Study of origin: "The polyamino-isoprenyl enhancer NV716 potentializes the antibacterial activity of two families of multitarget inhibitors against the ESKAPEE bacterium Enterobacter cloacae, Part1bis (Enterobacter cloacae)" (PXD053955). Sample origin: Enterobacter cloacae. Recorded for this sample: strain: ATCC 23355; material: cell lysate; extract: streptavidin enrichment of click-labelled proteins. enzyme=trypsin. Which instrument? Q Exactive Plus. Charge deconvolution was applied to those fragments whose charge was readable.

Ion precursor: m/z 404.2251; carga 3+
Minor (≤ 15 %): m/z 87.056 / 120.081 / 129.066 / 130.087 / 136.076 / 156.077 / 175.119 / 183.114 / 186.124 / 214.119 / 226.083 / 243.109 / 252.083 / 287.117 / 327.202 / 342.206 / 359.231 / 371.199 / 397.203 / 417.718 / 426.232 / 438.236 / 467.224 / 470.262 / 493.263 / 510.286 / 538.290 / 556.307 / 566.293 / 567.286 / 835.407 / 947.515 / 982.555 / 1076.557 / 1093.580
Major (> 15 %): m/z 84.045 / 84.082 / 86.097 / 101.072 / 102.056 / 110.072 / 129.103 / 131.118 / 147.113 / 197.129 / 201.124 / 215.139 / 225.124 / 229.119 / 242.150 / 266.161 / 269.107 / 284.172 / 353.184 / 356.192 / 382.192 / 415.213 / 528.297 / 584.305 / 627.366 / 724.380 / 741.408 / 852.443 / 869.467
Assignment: VELQNVLMHK
Conf.: 99%
Alternatives: nothing close
Modifications: none; Elemental formula: C53H91N15O15S; Theoretical neutral mass: 1209.6540 Da; Mass error: -0.4 ppm; Intensity explained: 79%; Bond coverage: 9 of 9; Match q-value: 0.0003; Precursor neutral mass: 1209.653 Da; Order not shown by the fragments: none
Fragment ions: 84.045 (imm. E-H2O), 84.082 (imm. K-NH3), 86.097 (imm. L/I), 87.056 (imm. N), 101.072 (imm. Q), 102.056 (imm. E), 110.072 (imm. H), 129.103 (y1-H2O), 130.087 (y1-NH3), 147.113 (y1), 186.124 (int. NV-CO), 201.124 (a2), 214.119 (int. NV), 229.119 (b2), 242.150 (int. LQ), 243.109 (int. QN), 266.161 (y2-H2O), 269.107 (int. MH), 284.172 (y2), 327.202 (int. NVL), 342.206 (b3), 356.192 (int. LQN), 382.192 (int. LMH), 397.203 (y3-H2O), 415.213 (y3), 470.262 (b4), 510.286 (y4-H2O), 528.297 (y4), 556.307 (y9++), 566.293 (b5-H2O), 584.305 (b5), 627.366 (y5), 724.380 (y6-NH3), 741.408 (y6), 852.443 (y7-NH3), 869.467 (y7), 982.555 (y8), 1093.580 (y9-H2O)